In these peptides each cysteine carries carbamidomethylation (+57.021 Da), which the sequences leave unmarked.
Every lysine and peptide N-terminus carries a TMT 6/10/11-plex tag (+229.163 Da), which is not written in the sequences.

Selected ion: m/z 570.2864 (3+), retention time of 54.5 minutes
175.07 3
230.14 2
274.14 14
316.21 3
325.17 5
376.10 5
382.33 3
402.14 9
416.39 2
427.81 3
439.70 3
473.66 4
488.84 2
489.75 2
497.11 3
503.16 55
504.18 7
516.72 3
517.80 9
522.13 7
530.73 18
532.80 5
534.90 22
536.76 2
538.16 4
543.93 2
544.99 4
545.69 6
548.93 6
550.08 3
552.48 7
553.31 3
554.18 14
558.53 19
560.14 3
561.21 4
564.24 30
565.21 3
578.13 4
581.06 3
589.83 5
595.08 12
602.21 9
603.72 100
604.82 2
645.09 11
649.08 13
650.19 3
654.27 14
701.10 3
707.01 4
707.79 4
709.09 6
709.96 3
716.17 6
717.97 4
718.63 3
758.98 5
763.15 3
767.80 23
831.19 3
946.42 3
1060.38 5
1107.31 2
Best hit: FNSANDDNVTQVR
How sure: secure, 99%
Alternatives: none
Calculated mass: 1707.8379 Da | Precursor error: -0.3 ppm | Share of listed intensity explained: 66% | Backbone bonds with an ion: 10 of 12
Matched peaks:
- y(1)+, 175.07
- y(2)+, 274.14
- y(3)+, 402.14
- b(6)++, 439.70
- y(8)++, 473.66
- b(7)++, 497.11
- y(4)+, 503.16
- y(4)+ isotope, 504.18
- y(9)++, 530.73
- b(8)++, 554.18
- b(3)-H2O+, 560.14
- b(3)-NH3+, 561.21
- precursor-H2O+++, 564.24
- b(3)+, 578.13
- b(9)-H2O++ or b(9)-NH3++, 595.08
- y(5)+, 602.21
- b(9)++, 603.72
- b(10)-H2O++, 645.09
- b(4)+, 649.08
- b(4)+ isotope, 650.19
- b(10)++, 654.27
- b(12)++, 767.80
- y(8)+, 946.42
- y(9)+, 1060.38
- b(8)+, 1107.31

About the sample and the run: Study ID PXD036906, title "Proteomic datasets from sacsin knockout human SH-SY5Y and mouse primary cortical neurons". This sample is of Mus musculus origin. Digested with trypsin. Method used for fragmentation: CID. MS2 resolution: low (0.5 m/z tolerance).